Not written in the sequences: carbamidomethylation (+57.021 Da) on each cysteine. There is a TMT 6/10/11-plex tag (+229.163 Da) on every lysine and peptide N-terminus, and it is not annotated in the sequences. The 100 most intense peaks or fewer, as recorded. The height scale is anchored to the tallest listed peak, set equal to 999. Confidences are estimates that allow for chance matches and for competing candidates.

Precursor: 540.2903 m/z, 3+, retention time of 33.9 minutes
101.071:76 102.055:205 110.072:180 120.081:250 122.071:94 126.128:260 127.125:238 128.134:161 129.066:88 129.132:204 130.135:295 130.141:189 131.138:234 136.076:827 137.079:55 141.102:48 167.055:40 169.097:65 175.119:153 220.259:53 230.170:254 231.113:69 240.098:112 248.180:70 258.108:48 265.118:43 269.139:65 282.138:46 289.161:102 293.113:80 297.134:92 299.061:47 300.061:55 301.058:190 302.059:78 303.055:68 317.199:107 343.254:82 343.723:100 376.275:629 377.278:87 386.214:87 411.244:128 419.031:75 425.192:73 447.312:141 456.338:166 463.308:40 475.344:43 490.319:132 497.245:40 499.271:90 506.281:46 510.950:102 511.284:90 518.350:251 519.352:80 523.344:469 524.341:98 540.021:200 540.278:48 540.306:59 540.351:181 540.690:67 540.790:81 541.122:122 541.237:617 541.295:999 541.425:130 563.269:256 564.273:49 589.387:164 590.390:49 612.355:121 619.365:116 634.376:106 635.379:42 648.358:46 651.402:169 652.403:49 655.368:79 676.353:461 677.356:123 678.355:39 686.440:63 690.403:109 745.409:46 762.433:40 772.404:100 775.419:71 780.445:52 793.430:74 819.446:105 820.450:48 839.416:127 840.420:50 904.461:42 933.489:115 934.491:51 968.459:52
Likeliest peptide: M(ox)GELYEQFK
Confidence: confident
Modifications: oxidation on M1 | Monoisotopic mass: 1617.8478 Da | Precursor error: +0.8 ppm | Bond coverage: 6 of 8
Peak labels: y1 (376.275) | y2 (523.344) | y3 (651.402) | y4 (780.445) | b3 (563.269) | b4 (676.353) | b5 (839.416) | b6 (968.459) | y3-NH3 (634.376) | y4-H2O (762.433) | b3-CH4SO (499.271) | b4-CH4SO (612.355) | b5-CH4SO (775.419) | b6-CH4SO (904.461) | a4 (648.358) | Imm-Q (101.071) | Imm-E (102.055) | Imm-F (120.081) | Imm-Y (136.076) | intact tag (230.170) | reporter (126.128) | reporter (127.125) | reporter (128.134) | reporter (129.132) | reporter (130.135) | reporter (130.141) | reporter (131.138) | Imm-Y M+1 (137.079) | y1 M+1 (377.278) | b3 M+1 (564.273) | y3-NH3 M+1 (635.379) | y3 M+1 (652.403) | b4 M+1 (677.356) | b4 M+2 (678.355) | b5 M+1 (840.420)

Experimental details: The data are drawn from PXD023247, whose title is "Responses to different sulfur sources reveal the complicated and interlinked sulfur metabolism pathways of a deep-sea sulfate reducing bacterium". Source organism: Oceanidesulfovibrio marinus. Experimental condition: run type: fraction series; strain: CS1; material: cells. The proteins had been digested by trypsin. Acquired on Q Exactive Plus with HCD.